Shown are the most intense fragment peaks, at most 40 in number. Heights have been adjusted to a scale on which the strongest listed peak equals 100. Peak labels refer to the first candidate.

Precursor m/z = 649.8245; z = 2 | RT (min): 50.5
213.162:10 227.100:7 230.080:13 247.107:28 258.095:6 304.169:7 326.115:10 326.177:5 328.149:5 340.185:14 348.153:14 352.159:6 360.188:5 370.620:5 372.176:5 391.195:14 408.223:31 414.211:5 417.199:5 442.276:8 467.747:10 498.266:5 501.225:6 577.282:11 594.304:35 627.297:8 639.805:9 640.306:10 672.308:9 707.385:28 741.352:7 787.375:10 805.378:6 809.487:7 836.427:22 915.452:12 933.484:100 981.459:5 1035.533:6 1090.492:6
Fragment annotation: 227.100 -> int PE, 247.107 -> b2-H2O, 328.149 -> int TPE, 340.185 -> int PEL, 348.153 -> b3-H2O, 391.195 -> y3-NH3, 408.223 -> y3, 414.211 -> int LWN, 577.282 -> y4-NH3, 594.304 -> y4, 640.306 -> int PELWN, 707.385 -> y5, 787.375 -> int PELWNF, 836.427 -> y6, 933.484 -> y7
Candidate sequences:
1. YTTPELWNFK (prob. 99%)
Formula: C63H87N13O17 | Calculated mass: 1297.6343 Da | Explained intensity: 65% | Backbone bonds with an ion: 5 of 9 | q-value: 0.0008 | Protein: Factor of DNA methylation 1 (FDM1, Q9S9P3) | Protein positions: 599-608 | Neutral mass: 1297.634 Da | Residues whose order the peaks leave open: Y1-T3, N8-K10

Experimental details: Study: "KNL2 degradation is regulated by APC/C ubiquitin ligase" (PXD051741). The sample was prepared from Arabidopsis thaliana. The sample: extract: IgG bead affinity purification, in-gel tryptic digest. The digest was prepared with trypsin. Instrument for these spectra: maXis.